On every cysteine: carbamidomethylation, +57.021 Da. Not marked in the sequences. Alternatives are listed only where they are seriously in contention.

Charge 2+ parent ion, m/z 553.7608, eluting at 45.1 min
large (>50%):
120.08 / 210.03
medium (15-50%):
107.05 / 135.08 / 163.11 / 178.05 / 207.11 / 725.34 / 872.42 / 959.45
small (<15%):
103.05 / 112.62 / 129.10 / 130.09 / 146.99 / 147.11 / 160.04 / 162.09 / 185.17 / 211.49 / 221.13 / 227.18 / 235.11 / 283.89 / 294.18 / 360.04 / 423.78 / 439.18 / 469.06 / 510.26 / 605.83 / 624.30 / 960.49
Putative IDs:
1) FSFTNSEFK (prob. 99%)
Chemical formula: C52H71N11O16
Theoretical neutral mass: 1105.5080 Da
Matched intensity: 48%
Cleavages seen: 7 of 8
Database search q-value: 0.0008
What each peak is: imm(F) (120.08), y1-H2O+ (129.10), y1-NH3+ (130.09), y1+ (147.11), a2+ (207.11), b2+ (235.11), y2+ (294.18), y4+ (510.26), y5+ (624.30), y6+ (725.34), y7+ (872.42), y8+ (959.45)

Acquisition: Cleavage enzyme: trypsin. MS2 spectra: HCD, acquired on Q Exactive.